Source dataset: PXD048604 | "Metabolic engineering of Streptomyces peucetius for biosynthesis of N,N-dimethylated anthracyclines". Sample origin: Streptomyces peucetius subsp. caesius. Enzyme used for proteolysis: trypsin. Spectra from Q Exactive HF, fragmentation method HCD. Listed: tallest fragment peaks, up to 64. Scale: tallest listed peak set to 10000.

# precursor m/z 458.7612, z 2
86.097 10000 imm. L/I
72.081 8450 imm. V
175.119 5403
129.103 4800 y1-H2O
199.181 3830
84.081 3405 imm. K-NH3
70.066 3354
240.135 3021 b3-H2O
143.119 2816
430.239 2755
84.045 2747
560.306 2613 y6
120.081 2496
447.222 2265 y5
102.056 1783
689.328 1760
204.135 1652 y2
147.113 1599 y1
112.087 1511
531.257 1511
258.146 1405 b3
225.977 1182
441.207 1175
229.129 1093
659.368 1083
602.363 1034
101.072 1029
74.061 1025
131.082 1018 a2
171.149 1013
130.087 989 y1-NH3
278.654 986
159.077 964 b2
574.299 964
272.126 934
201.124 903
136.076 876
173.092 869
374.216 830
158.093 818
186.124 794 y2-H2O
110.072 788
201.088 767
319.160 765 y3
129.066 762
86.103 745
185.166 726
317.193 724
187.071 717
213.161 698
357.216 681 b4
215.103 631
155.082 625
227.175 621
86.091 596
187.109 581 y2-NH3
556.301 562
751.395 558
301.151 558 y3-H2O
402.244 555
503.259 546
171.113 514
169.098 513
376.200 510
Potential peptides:
  ASVVIGADGK	99%
Modified residues: none; Share of listed intensity explained: 44%; Bonds covered: 7 of 9; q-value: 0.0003; Stretches of unproven order: A1-S2, G6-A7